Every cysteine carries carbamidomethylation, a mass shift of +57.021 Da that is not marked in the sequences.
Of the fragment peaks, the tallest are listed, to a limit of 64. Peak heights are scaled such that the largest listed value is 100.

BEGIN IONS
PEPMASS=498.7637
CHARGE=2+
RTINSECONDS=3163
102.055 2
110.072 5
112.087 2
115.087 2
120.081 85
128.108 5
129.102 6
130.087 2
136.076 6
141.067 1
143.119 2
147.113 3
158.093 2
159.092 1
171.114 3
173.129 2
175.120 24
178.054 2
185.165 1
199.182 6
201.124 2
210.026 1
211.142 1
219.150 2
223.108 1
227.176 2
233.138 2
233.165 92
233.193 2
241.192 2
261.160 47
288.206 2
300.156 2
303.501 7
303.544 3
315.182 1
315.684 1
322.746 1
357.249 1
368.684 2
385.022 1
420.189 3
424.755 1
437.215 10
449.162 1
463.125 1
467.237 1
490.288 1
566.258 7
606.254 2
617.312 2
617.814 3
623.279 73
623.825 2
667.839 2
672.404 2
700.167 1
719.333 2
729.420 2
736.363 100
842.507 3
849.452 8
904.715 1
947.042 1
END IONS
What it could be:
* FLIGEFDR [very strong]
Molecular formula: C47H69N11O13 | Theoretical neutral mass: 995.5076 Da | Matched intensity: 83% | Bond coverage: 6 of 7 | Order not shown by the fragments: F6-D7
Matched peaks:
  736.363 y6
  233.165 a2
  120.081 Imm-F
  623.279 y5
  261.160 b2
  175.120 y1
  437.215 y3
  849.452 y7
  566.258 y4
  199.182 internal LI-CO
  171.114 internal IG
  420.189 y3-NH3
  158.093 y1-NH3
  368.684 y6²⁺
  102.055 Imm-E
  606.254 y5-NH3
  719.333 y6-NH3
  227.176 internal LI
  112.087 Imm-R-NH3
  143.119 internal IG-CO
  300.156 internal IGE

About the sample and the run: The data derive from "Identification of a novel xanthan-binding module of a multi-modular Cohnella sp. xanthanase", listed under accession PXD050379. Sample from Cohnella sp. The sample: strain: 56 VKM B-36720; genome: JAZDQE000000000; material: culture supernatant (secretome); extract: in-gel tryptic digest. Proteins were proteolysed with trypsin. Setup: Q Exactive HF, HCD.